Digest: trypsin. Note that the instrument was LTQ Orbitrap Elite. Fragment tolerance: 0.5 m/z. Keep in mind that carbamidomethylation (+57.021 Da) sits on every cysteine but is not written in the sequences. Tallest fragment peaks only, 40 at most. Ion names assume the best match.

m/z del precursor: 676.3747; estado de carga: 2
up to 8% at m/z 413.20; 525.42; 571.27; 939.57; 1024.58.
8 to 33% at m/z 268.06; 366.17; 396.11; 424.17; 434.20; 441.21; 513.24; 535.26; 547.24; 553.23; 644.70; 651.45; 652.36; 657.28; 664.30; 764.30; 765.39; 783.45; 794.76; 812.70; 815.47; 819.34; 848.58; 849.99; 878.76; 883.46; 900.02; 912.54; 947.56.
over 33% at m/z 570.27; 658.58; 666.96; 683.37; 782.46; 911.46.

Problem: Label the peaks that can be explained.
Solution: 366.17 -> y3 +NAR[Label:13C(6)], 513.24 -> y4 +F, 683.37 -> y6 +LG, 782.46 -> y7 +V, 911.46 -> y8 +E, 1024.58 -> y9 +I, 441.21 -> b5, 424.17 -> b5-NH3, 652.36 -> b7-NH3, 413.20 -> a5, 553.23 -> b6-NH3 or y5-NH3, 570.27 -> y5 or b6, 765.39 -> b8-NH3 or y7-NH3, 666.96 -> p-H2O(2+), 783.45 -> y7 iso1, 912.54 -> y8 iso1

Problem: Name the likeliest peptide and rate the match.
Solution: VGGNIEVLGFNAR[Label:13C(6)] (0.99)